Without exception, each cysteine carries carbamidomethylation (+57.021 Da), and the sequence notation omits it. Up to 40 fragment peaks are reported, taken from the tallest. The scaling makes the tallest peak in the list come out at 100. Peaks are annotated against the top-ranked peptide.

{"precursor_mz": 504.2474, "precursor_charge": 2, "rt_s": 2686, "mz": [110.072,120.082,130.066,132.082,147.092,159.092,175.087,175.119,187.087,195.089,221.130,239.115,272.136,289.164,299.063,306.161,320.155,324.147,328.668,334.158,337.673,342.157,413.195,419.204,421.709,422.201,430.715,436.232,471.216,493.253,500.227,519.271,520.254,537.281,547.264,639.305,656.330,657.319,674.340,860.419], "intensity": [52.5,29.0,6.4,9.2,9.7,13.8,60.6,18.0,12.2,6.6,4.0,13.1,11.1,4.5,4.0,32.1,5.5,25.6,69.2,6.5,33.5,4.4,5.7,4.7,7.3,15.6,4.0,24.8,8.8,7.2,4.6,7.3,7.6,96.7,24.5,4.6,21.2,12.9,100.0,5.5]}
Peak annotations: y1 +R at 175.12, y2 +N at 289.16, y3 +F at 436.23, y4 +T at 537.28, y5 +H at 674.34, y5++ at 337.67, y6 +W at 860.42, y6++ at 430.72, b2 +FW at 334.16, b3 +H at 471.22, y2-NH3 at 272.14, y3-NH3 at 419.20, y4-H2O at 519.27, y4-NH3 at 520.25, y5-H2O at 656.33, y5-NH3 at 657.32, y5-H2O++ at 328.67, y6-H2O++ at 421.71, y6-NH3++ at 422.20, a2 at 306.16, int(HT) at 239.12, int(WH) at 324.15, int(HTFN) at 500.23, imm(H) at 110.07, imm(F) at 120.08, imm(W) at 159.09
Rank 1: FWHTFNR
Confidence: 99%
Competing matches: none in contention
Chemical formula: C49H62N14O10 | Explained intensity: 79% | Bonds covered: 6 of 6 | Protein: Spermatogenesis-associated protein 13 (SPATA13, Q96N96) | Position in protein: 640-646 | Species: Homo sapiens | Measured neutral mass: 1006.480 Da

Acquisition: Derived from Homo sapiens. How were the ions fragmented? By HCD.